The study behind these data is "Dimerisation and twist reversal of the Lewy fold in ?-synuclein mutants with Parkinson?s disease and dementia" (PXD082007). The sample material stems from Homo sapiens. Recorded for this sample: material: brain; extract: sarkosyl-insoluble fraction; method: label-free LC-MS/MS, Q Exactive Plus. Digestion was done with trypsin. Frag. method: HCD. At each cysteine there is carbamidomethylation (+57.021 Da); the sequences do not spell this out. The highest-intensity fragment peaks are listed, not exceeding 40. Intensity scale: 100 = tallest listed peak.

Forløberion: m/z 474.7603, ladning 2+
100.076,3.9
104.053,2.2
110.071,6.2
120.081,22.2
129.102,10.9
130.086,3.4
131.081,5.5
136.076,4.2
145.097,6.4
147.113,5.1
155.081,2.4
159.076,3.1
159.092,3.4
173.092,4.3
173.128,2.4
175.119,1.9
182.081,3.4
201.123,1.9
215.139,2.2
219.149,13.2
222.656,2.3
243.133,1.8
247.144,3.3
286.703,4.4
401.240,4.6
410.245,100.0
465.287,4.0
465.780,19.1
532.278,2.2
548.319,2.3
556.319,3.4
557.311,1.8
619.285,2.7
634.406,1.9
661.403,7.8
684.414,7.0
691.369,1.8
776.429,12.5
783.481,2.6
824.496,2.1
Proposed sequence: ATDLRPIY, probability 0.90
PTMs: none
Monoisotopic mass: 947.5076 Da
Precursor error: -1.7 ppm
Backbone bonds with an ion: 4 of 7
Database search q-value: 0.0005
Protein match: Guanylate kinase (GUK1, Q16774)
Position in protein: 112-119
Peptide ends: one end was not made by the enzyme
Order not shown by the fragments: A1-T2, R5-I7
Peak annotations: 776.429 y6, 661.403 y5, 145.097 a2, 173.092 b2, 136.076 Imm-Y, 182.081 y1, 155.081 b2-H2O, 548.319 y4